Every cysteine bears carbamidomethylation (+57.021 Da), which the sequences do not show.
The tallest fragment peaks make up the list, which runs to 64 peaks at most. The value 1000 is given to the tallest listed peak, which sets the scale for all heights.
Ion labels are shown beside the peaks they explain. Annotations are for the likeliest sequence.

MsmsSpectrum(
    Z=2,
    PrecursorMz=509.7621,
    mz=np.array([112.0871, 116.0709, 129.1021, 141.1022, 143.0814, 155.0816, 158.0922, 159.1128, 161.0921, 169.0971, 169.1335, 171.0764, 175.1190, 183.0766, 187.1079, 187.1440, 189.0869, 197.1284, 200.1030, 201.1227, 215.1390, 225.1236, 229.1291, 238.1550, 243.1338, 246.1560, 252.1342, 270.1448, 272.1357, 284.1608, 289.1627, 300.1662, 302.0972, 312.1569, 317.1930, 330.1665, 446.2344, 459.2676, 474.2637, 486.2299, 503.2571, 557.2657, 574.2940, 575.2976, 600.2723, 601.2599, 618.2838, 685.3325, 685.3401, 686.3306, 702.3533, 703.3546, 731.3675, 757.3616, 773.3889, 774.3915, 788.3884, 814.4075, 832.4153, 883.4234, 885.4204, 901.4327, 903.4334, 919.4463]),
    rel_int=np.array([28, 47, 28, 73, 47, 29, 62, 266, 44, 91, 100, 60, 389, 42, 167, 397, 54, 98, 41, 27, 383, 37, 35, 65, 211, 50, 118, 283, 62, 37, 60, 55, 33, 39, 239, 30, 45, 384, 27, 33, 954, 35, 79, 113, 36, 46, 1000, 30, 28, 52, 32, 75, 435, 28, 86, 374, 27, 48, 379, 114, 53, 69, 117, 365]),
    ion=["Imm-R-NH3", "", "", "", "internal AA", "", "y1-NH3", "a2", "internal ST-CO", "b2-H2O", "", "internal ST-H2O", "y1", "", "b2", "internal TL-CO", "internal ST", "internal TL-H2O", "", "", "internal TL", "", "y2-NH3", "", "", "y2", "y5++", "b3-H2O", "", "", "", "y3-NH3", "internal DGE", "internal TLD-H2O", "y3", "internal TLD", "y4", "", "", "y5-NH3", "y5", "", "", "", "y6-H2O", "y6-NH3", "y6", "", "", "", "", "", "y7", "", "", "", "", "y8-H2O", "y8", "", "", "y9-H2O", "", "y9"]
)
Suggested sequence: VSTLDGEAAR
Est. probability: 99%
Theoretical neutral mass: 1017.5091 Da; Mass error: +0.5 ppm; Bonds covered: 9 of 9; Order not shown by the fragments: none

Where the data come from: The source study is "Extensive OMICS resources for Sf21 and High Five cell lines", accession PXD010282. Species listed for the study: Spodoptera frugiperda and Trichoplusia ni. Experimental condition: strain: Sf21; material: cells; extract: tryptic peptides, high pH reversed-phase prefractionated; method: MaxQuant Andromeda peak list, HCD FTMS. The proteins underwent trypsin digestion. Fragment m/z values are singly charged equivalents where a charge could be assigned, and as recorded otherwise.